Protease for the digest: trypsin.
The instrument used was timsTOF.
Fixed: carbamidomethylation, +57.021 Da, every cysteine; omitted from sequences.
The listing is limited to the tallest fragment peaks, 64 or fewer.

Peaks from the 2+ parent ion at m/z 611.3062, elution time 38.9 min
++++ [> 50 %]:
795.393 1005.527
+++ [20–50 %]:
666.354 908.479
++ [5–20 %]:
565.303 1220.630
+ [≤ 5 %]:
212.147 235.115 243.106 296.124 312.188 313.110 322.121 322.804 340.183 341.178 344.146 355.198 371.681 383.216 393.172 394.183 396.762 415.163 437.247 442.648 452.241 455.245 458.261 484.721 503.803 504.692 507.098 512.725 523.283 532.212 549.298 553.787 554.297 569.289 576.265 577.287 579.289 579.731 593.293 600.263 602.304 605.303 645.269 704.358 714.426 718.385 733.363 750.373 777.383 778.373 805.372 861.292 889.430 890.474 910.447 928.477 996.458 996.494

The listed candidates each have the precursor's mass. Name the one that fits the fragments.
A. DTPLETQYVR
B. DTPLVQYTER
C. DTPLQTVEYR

A, which is DTPLETQYVR.

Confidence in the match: 0.99
Annotated peaks:
296.124 → b3-H2O
312.188 → TPL internal
340.183 → PLE internal
393.172 → TQY internal
437.247 → y3
553.787 → y9 2+
565.303 → y4
569.289 → PLETQ internal
602.304 → precursor-H2O 2+
666.354 → y5
777.383 → y6-H2O
778.373 → y6-NH3
795.393 → y6
890.474 → y7-H2O
908.479 → y7
1005.527 → y8